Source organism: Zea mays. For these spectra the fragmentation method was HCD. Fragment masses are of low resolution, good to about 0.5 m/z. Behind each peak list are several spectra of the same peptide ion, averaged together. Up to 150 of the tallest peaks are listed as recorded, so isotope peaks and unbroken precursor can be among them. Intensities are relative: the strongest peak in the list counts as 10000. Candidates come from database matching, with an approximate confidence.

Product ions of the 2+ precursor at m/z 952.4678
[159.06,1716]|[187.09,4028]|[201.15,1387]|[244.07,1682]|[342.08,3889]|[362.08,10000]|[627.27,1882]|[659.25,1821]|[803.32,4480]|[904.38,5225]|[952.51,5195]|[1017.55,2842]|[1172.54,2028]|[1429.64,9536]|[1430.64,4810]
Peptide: DVFLPEDALTGSDPSAAAK
Est. probability: 0.90
Elemental formula: C83H130N20O31
Share of listed intensity explained: 79%
Assignments: 659.25 [y7], 803.32 [y9], 904.38 [y10], 1017.55 [y11], 1429.64 [y15], 362.08 [b3], 201.15 [y2-NH3], 342.08 [y4-H2O], 187.09 [a2], 1430.64 [y15 M+1]